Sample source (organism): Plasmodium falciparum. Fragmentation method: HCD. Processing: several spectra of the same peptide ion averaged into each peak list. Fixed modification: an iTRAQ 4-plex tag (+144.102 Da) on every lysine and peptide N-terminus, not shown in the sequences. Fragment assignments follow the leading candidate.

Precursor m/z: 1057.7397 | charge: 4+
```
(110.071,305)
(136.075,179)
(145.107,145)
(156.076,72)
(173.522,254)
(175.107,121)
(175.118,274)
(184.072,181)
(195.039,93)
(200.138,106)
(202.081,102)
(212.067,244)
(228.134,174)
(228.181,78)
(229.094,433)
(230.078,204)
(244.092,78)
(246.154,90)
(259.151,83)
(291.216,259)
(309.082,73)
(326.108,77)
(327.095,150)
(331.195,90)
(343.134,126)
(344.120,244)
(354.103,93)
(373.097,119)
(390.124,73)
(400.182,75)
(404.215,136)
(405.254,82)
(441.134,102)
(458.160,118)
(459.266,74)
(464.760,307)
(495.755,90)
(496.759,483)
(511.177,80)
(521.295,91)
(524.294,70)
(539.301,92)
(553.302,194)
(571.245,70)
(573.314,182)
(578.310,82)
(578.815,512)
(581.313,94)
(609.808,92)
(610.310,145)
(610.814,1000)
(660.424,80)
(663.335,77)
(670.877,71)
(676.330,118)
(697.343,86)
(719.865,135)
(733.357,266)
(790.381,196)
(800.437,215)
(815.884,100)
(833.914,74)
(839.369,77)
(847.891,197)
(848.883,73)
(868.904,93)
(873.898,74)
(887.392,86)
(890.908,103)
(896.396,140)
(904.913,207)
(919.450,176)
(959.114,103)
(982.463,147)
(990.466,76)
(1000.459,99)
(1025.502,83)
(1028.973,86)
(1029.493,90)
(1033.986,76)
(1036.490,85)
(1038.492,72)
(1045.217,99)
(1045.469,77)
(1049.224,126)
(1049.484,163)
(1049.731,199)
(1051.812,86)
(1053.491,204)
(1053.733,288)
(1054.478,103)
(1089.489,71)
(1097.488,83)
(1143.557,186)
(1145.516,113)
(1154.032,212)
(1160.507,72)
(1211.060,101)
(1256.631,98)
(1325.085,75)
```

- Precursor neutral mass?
  (m/z − 1.00728) × 4 = 4226.930 Da.

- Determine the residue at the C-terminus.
  Arginine, i.e. R.

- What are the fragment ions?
  175.118 y1+ | 246.154 y2+ | 459.266 y4+ | 573.314 y5+ | 800.437 y7+ | 1029.493 y9+ | 1143.557 y10+ | 1256.631 y11+ | 697.343 y12++ | 868.904 y15++ | 982.463 y17++ | 1154.032 y20++ | 1325.085 y23++ | 259.151 b1+ | 404.215 b4++ | 496.759 b6++ | 553.302 b7++ | 610.814 b8++ | 676.330 b9++ | 733.357 b10++ | 790.381 b11++ | 847.891 b12++ | 904.913 b13++ | 1145.516 y20-NH3++ | 839.369 b12-NH3++ | 896.396 b13-NH3++ | 1053.491 precursor-NH3++++ | 344.120 NND internal | 458.160 NNDN internal | 110.071 imm H | 145.107 cleaved tag | 1053.733 precursor-NH3++++ isotope

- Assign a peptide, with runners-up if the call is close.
  NKM[Oxidation]EANLDMNNDNINNDNINNDHLNNDNINNVAR
Reliability: very strong

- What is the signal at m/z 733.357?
  m/z 733.357, ion b10++, the first 10 residues (NKMEANLDMN), charge 2+.